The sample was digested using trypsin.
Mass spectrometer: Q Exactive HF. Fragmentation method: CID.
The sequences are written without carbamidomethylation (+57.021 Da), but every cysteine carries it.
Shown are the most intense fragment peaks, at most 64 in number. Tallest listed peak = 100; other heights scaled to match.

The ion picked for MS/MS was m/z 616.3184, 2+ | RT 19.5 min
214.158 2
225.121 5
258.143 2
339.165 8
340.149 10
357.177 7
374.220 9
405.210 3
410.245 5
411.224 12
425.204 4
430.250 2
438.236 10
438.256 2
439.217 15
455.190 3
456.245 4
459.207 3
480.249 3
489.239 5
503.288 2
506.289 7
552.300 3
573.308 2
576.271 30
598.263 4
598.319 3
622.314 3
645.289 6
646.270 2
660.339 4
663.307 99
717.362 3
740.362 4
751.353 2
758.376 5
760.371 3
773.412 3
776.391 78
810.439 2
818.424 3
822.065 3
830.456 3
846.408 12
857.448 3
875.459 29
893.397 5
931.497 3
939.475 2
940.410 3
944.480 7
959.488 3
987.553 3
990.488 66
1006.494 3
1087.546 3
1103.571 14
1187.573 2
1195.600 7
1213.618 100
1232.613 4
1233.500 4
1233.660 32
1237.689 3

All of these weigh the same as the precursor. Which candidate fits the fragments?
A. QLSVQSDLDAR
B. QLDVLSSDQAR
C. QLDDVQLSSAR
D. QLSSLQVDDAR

Answer: B

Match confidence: 0.99
Explained peaks: y6 663.307; y7 776.391; y9 990.488; y5 576.271; y8 875.459; b4-NH3 439.217; y10 1103.571; b3-NH3 340.149; y8^2+ 438.236; b3-H2O 339.165; b3 357.177; b2-NH3 225.121; y4 489.239; y7-H2O 758.376; b4 456.245; y8-H2O 857.448; b5-NH3 552.300; a2 214.158